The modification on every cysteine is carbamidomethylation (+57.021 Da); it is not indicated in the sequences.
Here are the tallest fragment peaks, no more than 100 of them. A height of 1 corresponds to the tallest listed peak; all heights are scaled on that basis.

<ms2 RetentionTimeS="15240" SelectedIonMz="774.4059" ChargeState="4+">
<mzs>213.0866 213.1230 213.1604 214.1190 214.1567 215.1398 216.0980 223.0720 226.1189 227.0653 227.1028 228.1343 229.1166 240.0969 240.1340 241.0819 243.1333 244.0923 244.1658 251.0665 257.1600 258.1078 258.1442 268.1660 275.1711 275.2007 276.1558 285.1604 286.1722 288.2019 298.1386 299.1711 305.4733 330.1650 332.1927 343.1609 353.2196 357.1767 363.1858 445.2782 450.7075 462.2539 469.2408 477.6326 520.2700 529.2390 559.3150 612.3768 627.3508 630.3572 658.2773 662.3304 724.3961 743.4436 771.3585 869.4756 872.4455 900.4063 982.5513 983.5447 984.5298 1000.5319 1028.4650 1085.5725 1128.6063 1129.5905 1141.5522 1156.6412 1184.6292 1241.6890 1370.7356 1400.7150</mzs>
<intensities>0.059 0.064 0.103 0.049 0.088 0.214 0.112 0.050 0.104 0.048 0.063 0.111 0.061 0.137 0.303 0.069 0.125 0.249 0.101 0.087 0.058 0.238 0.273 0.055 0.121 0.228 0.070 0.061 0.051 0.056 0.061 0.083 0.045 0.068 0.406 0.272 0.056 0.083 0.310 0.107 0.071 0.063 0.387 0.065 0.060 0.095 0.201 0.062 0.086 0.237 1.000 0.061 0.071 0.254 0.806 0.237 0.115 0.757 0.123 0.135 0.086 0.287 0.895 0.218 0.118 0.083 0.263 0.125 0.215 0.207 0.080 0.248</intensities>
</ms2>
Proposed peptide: NREEEIEQLNEVIEKLQQELANIGQK - 99%
Modifications: none; Molecular formula: C131H220N38O48; Monoisotopic mass: 3093.5942 Da; Precursor error: +0.1 ppm; Intensity explained: 63%; Protein match: A-kinase anchor protein 9 (AKAP9, Q99996); Position in protein: 2344-2369; Organism: Homo sapiens; Precursor neutral mass: 3093.594 Da; Residues whose order the peaks leave open: N1-E4, N10-K15, Q18-E19, Q25-K26
Marked peaks: 275.1711 y2 +QK, 332.1927 y3 +G, 445.2782 y4 +I, 559.3150 y5 +N, 630.3572 y6 +A, 743.4436 y7 +L, 1000.5319 y9 +QE, 1128.6063 y10 +Q, 1241.6890 y11 +L, 529.2390 b4, 658.2773 b5 +E, 771.3585 b6 +I, 900.4063 b7 +E, 450.7075 b7++, 1028.4650 b8 +Q, 1141.5522 b9 +L, 257.1600 y2-H2O, 258.1442 y2-NH3, 213.1604 int. VI, 215.1398 int. EI-CO, 216.0980 int. NE-CO, 228.1343 int. LN, 229.1166 int. EV, 240.0969 int. EQ-H2O, 243.1333 int. EI, 244.0923 int. NE, 258.1078 int. EQ, 299.1711 int. LAN, 343.1609 int. NEV, 357.1767 int. LNE

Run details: The sample material stems from Homo sapiens. Biopsies homogenized in sodium deoxycholate buffer, filter-aided trypsin digestion, ethyl acetate phase inversion cleanup; nanoLC on 50 cm C18 column, 225 min gradient, Q Exactive Plus positive mode DDA top12; technical triplicates. Conditions of this sample: material: colon mucosa biopsy; clinical group: rheumatoid arthritis, gastrointestinal healthy; method: label-free LC-MS/MS, Q Exactive Plus, positive DDA. Proteins were digested with trypsin. Fragmented using HCD.